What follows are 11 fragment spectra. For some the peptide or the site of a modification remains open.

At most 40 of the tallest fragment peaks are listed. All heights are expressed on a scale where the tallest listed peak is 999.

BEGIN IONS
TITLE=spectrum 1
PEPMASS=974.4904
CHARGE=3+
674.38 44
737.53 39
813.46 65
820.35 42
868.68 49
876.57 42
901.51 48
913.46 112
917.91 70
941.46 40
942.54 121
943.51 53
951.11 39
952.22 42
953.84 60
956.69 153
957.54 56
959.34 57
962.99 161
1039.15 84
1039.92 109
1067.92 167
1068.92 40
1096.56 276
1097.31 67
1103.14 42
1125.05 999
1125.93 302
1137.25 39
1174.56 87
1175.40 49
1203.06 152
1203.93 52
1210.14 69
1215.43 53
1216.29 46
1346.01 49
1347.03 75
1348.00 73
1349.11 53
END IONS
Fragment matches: 674.38 -> b6, 876.57 -> y17 2+, 913.46 -> y27 3+, 942.54 -> b10, 943.51 -> b10 isotope, 956.69 -> b20 2+, 1039.15 -> y20 2+, 1067.92 -> y21 2+, 1096.56 -> y22 2+, 1125.05 -> y23 2+, 1174.56 -> y24 2+, 1203.06 -> y25 2+
Candidate: ALDW[+31.9898]GVGGGPDLIVDDGGDATLLIHEGVK (unlikely)

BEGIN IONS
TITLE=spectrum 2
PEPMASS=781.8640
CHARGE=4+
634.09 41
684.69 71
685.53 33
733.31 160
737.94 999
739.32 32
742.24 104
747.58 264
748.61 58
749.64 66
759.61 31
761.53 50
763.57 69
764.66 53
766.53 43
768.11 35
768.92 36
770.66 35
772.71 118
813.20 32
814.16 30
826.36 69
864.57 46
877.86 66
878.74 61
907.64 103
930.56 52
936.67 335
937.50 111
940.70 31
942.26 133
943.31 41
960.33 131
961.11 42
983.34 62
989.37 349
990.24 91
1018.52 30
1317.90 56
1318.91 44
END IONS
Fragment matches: 733.31 -> a8, 761.53 -> b8, 813.20 -> y14 2+, 942.26 -> y16 2+
Candidate: ASSASEDIHENVEEEQTNVAVQHEVSQR picked at isotope +2 (likely)

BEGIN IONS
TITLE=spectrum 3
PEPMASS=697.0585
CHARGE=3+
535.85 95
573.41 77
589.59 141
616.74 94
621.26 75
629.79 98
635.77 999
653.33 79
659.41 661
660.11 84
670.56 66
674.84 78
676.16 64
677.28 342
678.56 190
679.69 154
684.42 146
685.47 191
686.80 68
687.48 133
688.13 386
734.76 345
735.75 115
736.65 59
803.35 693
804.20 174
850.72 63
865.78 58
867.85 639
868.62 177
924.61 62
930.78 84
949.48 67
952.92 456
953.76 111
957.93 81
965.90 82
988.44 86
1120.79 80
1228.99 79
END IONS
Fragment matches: 535.85 -> y13 3+, 616.74 -> y15 3+, 621.26 -> b6, 635.77 -> y16 3+, 659.41 -> y17 3+, 677.28 -> y11 2+, 734.76 -> y12 2+, 803.35 -> y13 2+, 850.72 -> b15 2+, 867.85 -> y14 2+, 952.92 -> y16 2+, 957.93 -> b17 2+, 988.44 -> y17 2+
Candidate: LAGLEHDLQQLDRPLTLR picked at isotope +1 (possible); else LAGLEHDLQQ[+0.9840]LDRPLTLR (unlikely); else LAGLEHDLQ[+0.9840]QLDRPLTLR (unlikely)
A deamidated peptide is hard to tell from a heavier isotope of the unmodified one.

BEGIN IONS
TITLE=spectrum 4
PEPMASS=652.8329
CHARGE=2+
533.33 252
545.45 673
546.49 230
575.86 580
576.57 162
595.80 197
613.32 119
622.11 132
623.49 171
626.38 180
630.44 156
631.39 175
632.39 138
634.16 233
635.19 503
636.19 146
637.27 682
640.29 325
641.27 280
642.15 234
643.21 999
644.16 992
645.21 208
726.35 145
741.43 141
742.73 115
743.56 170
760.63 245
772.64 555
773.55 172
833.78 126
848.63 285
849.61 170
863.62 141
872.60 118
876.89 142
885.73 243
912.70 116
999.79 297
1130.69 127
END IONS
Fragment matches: 533.33 -> b4, 545.45 -> y5, 546.49 -> y5 isotope, 630.44 -> b5-NH3, 743.56 -> b6-NH3, 760.63 -> b6, 772.64 -> y7, 773.55 -> y7 isotope, 885.73 -> y8, 999.79 -> y9, 1130.69 -> b10
Candidate: SW[+31.9898]NLNLGELAR (probable)
Molecular formula: C56H89N17O19 | Theoretical neutral mass: 1303.6521 Da | Residues the ladder does not order: S1-W2, N5-L6, G7-A10

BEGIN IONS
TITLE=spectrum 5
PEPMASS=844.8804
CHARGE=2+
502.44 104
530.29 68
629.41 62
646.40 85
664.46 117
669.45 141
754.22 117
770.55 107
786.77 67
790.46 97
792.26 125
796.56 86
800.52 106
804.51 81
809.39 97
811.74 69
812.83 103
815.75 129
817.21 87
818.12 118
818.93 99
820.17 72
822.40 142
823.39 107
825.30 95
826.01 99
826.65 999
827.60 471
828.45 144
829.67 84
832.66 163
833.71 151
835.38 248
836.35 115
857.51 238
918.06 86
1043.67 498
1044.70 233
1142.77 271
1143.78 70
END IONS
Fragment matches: 530.29 -> b5-NH3, 629.41 -> b6-NH3, 646.40 -> b6, 669.45 -> y7, 770.55 -> y8, 796.56 -> y15 2+, 804.51 -> a7, 832.66 -> b7, 857.51 -> y9, 1043.67 -> y10, 1044.70 -> y10 isotope, 1142.77 -> y11, 1143.78 -> y11 isotope
Candidate: PGDNYVWSTGGSSFSK (probable)
Molecular formula: C75H105N19O26 | Theoretical neutral mass: 1687.7478 Da | Residues the ladder does not order: G2-Y5, G10-K16

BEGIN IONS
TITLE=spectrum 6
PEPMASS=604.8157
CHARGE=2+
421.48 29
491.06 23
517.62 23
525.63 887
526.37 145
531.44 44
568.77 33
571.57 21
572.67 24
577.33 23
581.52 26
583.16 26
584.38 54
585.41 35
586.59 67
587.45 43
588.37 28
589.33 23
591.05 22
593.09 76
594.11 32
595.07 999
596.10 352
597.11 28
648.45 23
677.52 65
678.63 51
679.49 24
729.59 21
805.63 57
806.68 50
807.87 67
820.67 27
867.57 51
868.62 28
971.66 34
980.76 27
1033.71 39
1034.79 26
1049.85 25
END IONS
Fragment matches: 421.48 -> y3, 525.63 -> y9 2+, 584.38 -> b6-H2O, 595.07 -> prec-H2O 2+, 677.52 -> y6, 805.63 -> y7, 1033.71 -> b10, 1034.79 -> b10 isotope
Candidate: ASPFQAGQFVR picked at isotope +1 (probable)
Molecular formula: C55H82N16O15 | Theoretical neutral mass: 1206.6146 Da | Residues the ladder does not order: A1-S2, P3-F4, A6-Q8, F9-V10

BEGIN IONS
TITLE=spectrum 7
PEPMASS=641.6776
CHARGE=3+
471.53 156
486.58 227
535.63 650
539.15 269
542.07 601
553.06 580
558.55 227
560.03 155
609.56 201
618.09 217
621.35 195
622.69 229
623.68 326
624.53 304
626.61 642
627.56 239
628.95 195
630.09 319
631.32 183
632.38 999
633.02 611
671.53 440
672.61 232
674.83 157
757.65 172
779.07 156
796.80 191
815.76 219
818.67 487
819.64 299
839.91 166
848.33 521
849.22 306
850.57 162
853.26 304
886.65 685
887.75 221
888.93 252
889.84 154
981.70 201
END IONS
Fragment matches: 471.53 -> b8 2+, 553.06 -> b9 2+, 558.55 -> y5, 626.61 -> b10 2+, 630.09 -> y10 2+, 671.53 -> y6, 672.61 -> y6 isotope, 796.80 -> b13 2+, 818.67 -> y7, 819.64 -> y7 isotope, 848.33 -> y14 2+, 853.26 -> b14 2+, 981.70 -> y8
Candidate: KVPHDSYNYFINLLAK picked at isotope +1 (likely); else KVPHDSYN[+0.9840]YFINLLAK (unlikely)
A deamidated peptide is hard to tell from a heavier isotope of the unmodified one.

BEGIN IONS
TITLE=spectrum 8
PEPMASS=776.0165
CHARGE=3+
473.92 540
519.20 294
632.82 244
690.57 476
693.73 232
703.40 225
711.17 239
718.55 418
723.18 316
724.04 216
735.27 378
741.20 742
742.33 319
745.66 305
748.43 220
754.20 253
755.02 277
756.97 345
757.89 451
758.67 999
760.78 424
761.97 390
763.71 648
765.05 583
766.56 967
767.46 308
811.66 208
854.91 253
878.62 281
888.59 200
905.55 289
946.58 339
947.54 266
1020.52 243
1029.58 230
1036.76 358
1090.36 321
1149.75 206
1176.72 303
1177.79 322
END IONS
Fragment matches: 473.92 -> y8 2+, 519.20 -> b10 2+, 632.82 -> b12 2+, 690.57 -> b13 2+, 718.55 -> y6, 723.18 -> y19 3+, 905.55 -> b9-H2O, 946.58 -> y8, 1036.76 -> b10, 1090.36 -> b20 2+, 1149.75 -> b11, 1176.72 -> y10
Candidate: SAPTHGDEQILDDPMGQEQEK picked at isotope +1 (likely)

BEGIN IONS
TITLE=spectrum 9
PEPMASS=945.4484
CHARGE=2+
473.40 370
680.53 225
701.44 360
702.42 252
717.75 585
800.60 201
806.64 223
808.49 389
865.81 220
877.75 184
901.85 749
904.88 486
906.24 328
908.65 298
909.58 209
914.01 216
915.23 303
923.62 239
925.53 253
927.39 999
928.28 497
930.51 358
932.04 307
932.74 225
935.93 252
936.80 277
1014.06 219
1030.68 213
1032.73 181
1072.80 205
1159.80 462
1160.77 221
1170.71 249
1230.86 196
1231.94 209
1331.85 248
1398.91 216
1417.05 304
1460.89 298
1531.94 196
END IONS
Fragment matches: 473.40 -> y4, 701.44 -> y6, 800.60 -> y7, 901.85 -> y8, 935.93 -> prec-H2O 2+, 1030.68 -> y9, 1159.80 -> y10, 1160.77 -> y10 isotope, 1170.71 -> b10-H2O, 1230.86 -> y11, 1331.85 -> y12, 1398.91 -> b12-H2O, 1417.05 -> b12, 1460.89 -> y13, 1531.94 -> b13
Candidate: EWIETAEETVEVDPNK picked at isotope +1 (confident)
Molecular formula: C82H125N19O32 | Theoretical neutral mass: 1887.8738 Da | Residues the ladder does not order: E1-I3, E11-V12, P14-K16

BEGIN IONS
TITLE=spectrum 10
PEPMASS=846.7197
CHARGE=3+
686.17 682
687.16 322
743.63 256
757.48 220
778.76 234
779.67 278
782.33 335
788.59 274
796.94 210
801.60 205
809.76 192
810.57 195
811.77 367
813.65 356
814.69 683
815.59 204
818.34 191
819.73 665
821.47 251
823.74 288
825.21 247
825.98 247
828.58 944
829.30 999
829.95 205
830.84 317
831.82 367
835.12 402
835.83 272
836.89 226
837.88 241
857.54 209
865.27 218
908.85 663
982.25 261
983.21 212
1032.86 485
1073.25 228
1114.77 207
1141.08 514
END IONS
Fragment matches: 686.17 -> y12 2+, 743.63 -> y13 2+, 778.76 -> y14 2+, 788.59 -> y7, 811.77 -> b15 2+, 814.69 -> y15 2+, 865.27 -> y16 2+, 908.85 -> y17 2+, 982.25 -> y18 2+ or b9, 1032.86 -> y19 2+
Candidate: EEESTM[+15.9949]STAADPEKVEELTSNPK (likely)

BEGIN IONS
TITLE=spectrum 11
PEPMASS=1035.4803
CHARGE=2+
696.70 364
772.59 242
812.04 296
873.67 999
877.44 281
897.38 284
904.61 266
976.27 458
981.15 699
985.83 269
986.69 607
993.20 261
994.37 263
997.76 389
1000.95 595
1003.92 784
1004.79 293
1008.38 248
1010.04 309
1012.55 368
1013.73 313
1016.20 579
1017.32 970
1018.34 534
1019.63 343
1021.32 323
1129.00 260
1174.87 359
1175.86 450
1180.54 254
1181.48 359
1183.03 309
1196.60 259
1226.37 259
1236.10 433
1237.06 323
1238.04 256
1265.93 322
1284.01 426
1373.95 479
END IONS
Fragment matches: 772.59 -> y8, 873.67 -> y9, 877.44 -> b7-H2O, 897.38 -> y17 2+, 986.69 -> y10, 1174.87 -> y12, 1196.60 -> b10
Candidate: EFNENNFSTITGGDGPLEK picked at isotope +1 (likely)

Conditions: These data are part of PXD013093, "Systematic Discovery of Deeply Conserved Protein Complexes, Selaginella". Sample from Selaginella moellendorffii. The sample was digested using trypsin. Data acquired on Orbitrap Fusion Lumos. The fragment scans are low resolution (about ±0.5 m/z).